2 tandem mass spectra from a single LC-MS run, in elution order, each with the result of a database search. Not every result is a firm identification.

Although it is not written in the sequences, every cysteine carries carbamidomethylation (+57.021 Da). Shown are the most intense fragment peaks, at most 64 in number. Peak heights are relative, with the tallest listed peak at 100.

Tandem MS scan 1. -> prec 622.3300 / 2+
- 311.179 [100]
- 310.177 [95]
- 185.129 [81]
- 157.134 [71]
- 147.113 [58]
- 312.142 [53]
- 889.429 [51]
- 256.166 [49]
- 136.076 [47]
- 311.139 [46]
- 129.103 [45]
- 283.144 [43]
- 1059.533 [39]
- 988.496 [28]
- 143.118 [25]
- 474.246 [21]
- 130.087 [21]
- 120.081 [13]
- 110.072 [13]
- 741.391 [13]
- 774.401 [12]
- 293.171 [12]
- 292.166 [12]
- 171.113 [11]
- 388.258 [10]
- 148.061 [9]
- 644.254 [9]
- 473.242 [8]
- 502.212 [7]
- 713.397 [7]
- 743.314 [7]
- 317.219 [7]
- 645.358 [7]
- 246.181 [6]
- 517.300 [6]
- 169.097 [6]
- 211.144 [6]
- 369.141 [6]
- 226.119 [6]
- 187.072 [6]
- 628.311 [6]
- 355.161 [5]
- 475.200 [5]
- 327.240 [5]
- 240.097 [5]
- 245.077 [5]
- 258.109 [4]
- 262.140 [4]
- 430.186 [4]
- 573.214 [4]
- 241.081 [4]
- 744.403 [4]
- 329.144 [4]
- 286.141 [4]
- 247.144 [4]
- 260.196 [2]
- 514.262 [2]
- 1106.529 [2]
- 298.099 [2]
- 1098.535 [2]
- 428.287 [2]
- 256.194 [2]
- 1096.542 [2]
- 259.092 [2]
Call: ALAVDEQEAAVK
Confidence: 0.99
Fragment annotation: 129.103 y1-H2O, 130.087 y1-NH3, 147.113 y1, 157.134 a2, 185.129 b2, 246.181 y2, 256.166 b3, 286.141 internal AVD, 317.219 y3, 329.144 internal QEA, 388.258 y4, 517.300 y5, 645.358 y6, 774.401 y7, 889.429 y8, 988.496 y9, 1059.533 y10

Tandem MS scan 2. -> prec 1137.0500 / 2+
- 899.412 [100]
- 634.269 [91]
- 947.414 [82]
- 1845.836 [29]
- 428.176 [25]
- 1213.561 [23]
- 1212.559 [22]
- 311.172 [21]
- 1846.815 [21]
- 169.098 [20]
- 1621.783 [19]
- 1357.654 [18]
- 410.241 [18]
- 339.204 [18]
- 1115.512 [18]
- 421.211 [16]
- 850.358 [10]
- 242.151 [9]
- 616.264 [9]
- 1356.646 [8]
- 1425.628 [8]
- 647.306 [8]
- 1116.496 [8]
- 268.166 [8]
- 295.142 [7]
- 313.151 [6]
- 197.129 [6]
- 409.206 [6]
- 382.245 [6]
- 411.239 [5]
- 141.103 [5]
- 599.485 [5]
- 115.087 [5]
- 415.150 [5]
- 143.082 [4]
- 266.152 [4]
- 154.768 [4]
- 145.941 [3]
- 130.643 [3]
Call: [Acetyl]-QQESHQHSGPQRPVSKASDK
Confidence: 0.60
Fragment annotation: 143.082 a1, 428.176 b3, 634.269 b5-H2O, 1425.628 b12-NH3

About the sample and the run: Origin (species): Homo sapiens. Recorded for this sample: strain: HEK293T; material: cells; method: Q Exactive, data-dependent MS/MS. Fragmentation was done with HCD.